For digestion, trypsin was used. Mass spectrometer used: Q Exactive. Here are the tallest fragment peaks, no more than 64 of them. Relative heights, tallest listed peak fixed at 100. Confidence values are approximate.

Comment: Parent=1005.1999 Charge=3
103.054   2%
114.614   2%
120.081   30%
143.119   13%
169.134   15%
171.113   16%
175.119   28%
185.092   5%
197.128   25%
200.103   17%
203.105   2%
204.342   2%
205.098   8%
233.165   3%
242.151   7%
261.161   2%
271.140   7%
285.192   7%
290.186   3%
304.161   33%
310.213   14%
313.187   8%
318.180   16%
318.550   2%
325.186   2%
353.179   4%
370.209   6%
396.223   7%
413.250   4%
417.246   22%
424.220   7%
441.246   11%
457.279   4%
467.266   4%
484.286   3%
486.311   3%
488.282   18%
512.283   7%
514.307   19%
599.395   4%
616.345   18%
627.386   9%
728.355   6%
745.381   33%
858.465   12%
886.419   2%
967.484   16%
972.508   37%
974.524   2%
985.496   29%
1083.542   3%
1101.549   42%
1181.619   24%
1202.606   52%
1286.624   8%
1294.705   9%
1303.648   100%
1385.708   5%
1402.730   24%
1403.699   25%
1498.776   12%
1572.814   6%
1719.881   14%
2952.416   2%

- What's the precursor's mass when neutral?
  Result 3012.578 Da; calc: (m/z − 1.00728) × 3.

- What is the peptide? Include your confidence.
  GIAQAAN(deam)TTGVPVIFGIVTTENIEQAIER (0.95)

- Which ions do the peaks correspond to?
  F immonium	120.081
a_2	143.119
internal VP-CO	169.134
b_2	171.113
y_1	175.119
internal VP	197.128
internal AQ	200.103
internal FG	205.098
internal IF-CO	233.165
b_3	242.151
internal IF	261.161
internal AQA	271.140
y_2	304.161
internal PVI	310.213
internal IAQ	313.187
internal IFG	318.180
b_4-NH3	353.179
b_4	370.209
a_5	413.250
y_3	417.246
b_5-NH3	424.220
b_5	441.246
internal PVIF	457.279
a_6	484.286
y_4	488.282
b_6	512.283
y_5	616.345
internal PVIFGI	627.386
b_8	728.355
y_6	745.381
y_7	858.465
b_10	886.419
b_11-H2O	967.484
y_8	972.508
b_11	985.496
y_9-H2O	1083.542
y_9	1101.549
b_13	1181.619
y_10	1202.606
y_11-NH3	1286.624
b_14	1294.705
y_11	1303.648
y_12-NH3	1385.708
y_12	1402.730
b_16	1498.776
y_14	1572.814
y_15	1719.881